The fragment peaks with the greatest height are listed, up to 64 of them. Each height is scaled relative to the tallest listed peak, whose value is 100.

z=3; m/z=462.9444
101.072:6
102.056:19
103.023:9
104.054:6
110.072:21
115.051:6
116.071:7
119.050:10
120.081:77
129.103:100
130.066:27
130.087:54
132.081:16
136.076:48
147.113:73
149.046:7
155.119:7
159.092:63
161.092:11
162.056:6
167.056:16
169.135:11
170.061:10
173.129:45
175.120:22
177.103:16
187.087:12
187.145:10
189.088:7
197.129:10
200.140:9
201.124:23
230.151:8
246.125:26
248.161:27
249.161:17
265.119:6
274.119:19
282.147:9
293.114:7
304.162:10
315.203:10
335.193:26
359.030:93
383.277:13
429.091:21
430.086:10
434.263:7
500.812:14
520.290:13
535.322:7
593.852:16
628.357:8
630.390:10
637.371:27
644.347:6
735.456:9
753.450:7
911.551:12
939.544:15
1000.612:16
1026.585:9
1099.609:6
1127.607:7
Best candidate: ISWTLRPVVSTK (prob. 99%)
Modifications: none; Formula: C64H107N17O17; Monoisotopic mass: 1385.8031 Da; Precursor mass error: +6.0 ppm; Backbone bonds with an ion: 8 of 11; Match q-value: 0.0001; Measured neutral mass: 1385.811 Da; Residues whose order the peaks leave open: T4-R6, P7-V8
Ions assigned:
- y2-17^2, 116.071
- y1-18, 129.103
- y1-17, 130.087
- y1, 147.113
- a2, 173.129
- b2, 201.124
- y2-18, 230.151
- y2, 248.161
- y3, 335.193
- y4, 434.263
- y9^2, 500.812
- y10^2, 593.852
- y11-18^2, 628.357
- y6, 630.390
- y11^2, 637.371
- y9, 1000.612

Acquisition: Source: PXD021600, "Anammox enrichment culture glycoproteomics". Species listed for the study: Candidatus Kuenenia stuttgartensis and Candidatus Brocadia sapporoensis. The study characterises the surface-layer protein glycosylation of anammox bacteria, mainly Ca. Kuenenia stuttgartiensis, using a new untargeted glycoproteomics approach that bins glycan masses from high-resolution shotgun proteomics data. Enrichment culture biomass and a gel-isolated putative surface-layer protein of Ca. Brocadia sapporoensis were analysed. Conditions of this sample: material: enrichment culture biomass. The digest was prepared with trypsin. The fragmentation method was HCD, and the measurements were made on Q Exactive.